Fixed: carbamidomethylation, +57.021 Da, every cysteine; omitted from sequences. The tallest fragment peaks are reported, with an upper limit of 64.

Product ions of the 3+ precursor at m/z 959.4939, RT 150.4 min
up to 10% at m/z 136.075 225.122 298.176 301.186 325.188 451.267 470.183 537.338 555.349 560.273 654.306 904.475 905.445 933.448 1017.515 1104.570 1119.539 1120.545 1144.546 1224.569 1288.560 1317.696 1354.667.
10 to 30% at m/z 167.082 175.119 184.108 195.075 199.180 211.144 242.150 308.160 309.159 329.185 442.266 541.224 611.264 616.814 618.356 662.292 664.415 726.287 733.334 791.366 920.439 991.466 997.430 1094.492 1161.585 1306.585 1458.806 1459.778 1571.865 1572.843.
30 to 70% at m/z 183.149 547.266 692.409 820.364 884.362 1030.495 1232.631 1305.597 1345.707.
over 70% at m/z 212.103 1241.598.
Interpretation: IQSLLHPNEEALILPNPISADM[+15.9949]SAMR
Conf.: 0.55
Alternatives: IQSLLHPNEEALILPNPISADMSAM[+15.9949]R, 0.45
Assignments (top candidate):
m/z 175.119: y1
m/z 611.264: y5
m/z 726.287: y6
m/z 884.362: y8
m/z 997.430: y9
m/z 1094.492: y10
m/z 1305.597: y12
m/z 242.150: b2
m/z 329.185: b3
m/z 442.266: b4
m/z 555.349: b5
m/z 692.409: b6
m/z 1161.585: b10
m/z 1232.631: b11
m/z 616.814: b11²⁺
m/z 1345.707: b12
m/z 1458.806: b13
m/z 1571.865: b14
m/z 547.266: y5-CH4SO
m/z 662.292: y6-CH4SO
m/z 733.334: y7-CH4SO
m/z 820.364: y8-CH4SO
m/z 933.448: y9-CH4SO
m/z 1030.495: y10-CH4SO
m/z 1241.598: y12-CH4SO
m/z 1288.560: y12-NH3
m/z 225.122: b2-NH3
m/z 537.338: b5-H2O
m/z 1144.546: b10-NH3
m/z 301.186: a3
m/z 664.415: a6
m/z 298.176: PIS internal
m/z 325.188: LPN internal
m/z 451.267: SLLH internal
m/z 541.224: PNEEA internal
m/z 654.306: PNEEAL internal

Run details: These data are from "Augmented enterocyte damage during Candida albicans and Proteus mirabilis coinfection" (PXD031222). The study covers Candida albicans and Proteus mirabilis HI4320. The sample: strain: HI4320; medium: KBM cell culture medium; treatment: none (unconditioned medium); time: 5 h. Protease for the digest: trypsin. Instrument of acquisition: Q Exactive HF.